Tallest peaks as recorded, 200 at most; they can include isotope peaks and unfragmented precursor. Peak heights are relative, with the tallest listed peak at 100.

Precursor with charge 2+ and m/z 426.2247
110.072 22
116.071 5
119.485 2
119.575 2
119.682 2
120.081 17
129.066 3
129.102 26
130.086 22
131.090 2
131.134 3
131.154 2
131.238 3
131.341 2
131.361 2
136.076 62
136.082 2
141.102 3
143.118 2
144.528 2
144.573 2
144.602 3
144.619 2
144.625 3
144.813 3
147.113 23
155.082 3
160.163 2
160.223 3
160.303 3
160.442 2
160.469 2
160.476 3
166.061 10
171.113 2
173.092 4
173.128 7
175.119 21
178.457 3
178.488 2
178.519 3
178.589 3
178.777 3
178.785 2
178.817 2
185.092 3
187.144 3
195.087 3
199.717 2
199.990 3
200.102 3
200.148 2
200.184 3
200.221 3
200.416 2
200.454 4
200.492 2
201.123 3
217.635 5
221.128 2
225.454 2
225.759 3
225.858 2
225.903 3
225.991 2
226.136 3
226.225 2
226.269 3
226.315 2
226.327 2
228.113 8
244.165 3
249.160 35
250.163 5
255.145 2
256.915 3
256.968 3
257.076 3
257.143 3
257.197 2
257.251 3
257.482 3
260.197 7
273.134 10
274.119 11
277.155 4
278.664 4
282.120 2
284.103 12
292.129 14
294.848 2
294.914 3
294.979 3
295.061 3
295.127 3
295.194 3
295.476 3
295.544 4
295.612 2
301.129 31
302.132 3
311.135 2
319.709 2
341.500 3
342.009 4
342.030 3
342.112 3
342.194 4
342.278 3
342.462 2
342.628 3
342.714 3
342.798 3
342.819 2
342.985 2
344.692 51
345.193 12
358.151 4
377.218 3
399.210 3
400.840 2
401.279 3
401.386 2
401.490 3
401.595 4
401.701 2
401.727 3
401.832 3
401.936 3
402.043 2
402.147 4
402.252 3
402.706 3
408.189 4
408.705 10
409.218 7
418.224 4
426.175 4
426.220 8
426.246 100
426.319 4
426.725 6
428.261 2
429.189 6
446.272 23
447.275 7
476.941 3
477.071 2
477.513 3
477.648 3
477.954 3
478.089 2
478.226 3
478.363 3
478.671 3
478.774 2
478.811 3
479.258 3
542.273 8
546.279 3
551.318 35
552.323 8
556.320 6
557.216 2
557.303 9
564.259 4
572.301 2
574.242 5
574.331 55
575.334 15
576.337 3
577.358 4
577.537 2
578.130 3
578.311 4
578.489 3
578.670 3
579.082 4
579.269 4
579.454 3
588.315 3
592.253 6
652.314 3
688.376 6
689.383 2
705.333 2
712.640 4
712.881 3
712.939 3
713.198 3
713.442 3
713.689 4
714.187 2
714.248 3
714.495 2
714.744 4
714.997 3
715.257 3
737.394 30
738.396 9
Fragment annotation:
* 136.076 = Imm-Y
* 344.692 = y6^2
* 551.318 = y5
* 301.129 = b2
* 129.102 = y1-H2O
* 147.113 = y1
* 130.086 = y1-NH3
* 110.072 = Imm-H
* 120.081 = Imm-F
* 292.129 = int GSF
* 345.193 = y6^2 iso1
* 274.119 = int GSF-H2O
* 273.134 = a2
* 552.323 = y5 iso1
* 260.197 = y2
* 429.189 = int HGSF
* 688.376 = y6
* 592.253 = b5
* 574.242 = b5-H2O
* 564.259 = a5
* 358.151 = b3
* 302.132 = b2 iso1
* 282.120 = int HGS
* 705.333 = b6
* 689.383 = y6 iso1
* 131.090 = y1-NH3 iso1
Proposed sequence: YHGSFLK
Chance of being right: 95%
Mods: none
Formula: C41H58N10O10
Calculated mass: 850.4337 Da
Bonds covered: 5 of 6
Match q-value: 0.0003
Source protein: non-specific serine/threonine protein kinase (A0A0F7SPV8)
Residues: 77-83
Measured neutral mass: 850.435 Da
Order not fixed by the main ion series: S4-F5

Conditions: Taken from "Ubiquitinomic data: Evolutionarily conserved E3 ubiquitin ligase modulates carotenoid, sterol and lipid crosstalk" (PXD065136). The sample originates from Phaffia rhodozyma. Sample details: strain: CBS 6938; genotype: wild type; material: cells; time: 12 h culture; extract: K-ε-GG ubiquitin remnant peptide enrichment. The enzyme used for digestion was trypsin. Peptides were fragmented with HCD and the spectra were recorded on Q Exactive HF-X.